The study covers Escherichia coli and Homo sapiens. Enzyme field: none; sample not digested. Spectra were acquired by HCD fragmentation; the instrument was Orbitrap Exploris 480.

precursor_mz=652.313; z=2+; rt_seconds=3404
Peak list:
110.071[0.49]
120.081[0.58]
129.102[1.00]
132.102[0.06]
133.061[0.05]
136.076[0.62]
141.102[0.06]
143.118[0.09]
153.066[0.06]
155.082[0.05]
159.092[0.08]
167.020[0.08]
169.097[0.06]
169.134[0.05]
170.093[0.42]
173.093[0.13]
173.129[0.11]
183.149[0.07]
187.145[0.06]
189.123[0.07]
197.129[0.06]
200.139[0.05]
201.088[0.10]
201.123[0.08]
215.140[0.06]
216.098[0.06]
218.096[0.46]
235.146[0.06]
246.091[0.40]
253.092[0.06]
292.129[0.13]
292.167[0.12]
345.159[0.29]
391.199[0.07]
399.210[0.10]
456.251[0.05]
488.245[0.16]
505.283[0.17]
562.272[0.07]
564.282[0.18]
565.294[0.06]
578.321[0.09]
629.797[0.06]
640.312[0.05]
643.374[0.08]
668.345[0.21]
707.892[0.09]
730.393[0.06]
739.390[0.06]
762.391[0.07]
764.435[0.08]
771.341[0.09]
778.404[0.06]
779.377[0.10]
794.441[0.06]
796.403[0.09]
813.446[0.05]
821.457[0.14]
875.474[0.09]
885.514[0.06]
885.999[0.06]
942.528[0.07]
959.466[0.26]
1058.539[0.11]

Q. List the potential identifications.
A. NMVYQYKGMGL (0.99)

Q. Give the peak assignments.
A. 132.102 (y1) | 136.076 (Imm-Y) | 189.123 (y2) | 218.096 (a2) | 246.091 (b2) | 345.159 (b3) | 391.199 (int(VYQ)) | 505.283 (y5) | 668.345 (y6) | 779.377 (y7-NH3) | 796.403 (y7) | 959.466 (y8) | 1058.539 (y9)

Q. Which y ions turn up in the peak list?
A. y1, y2, y5, y6, y7, y8 and y9.

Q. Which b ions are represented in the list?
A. b2 and b3.

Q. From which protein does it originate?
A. Proteasome subunit beta type-5 (PSMB5, P28074, Homo sapiens), residues 144 to 154.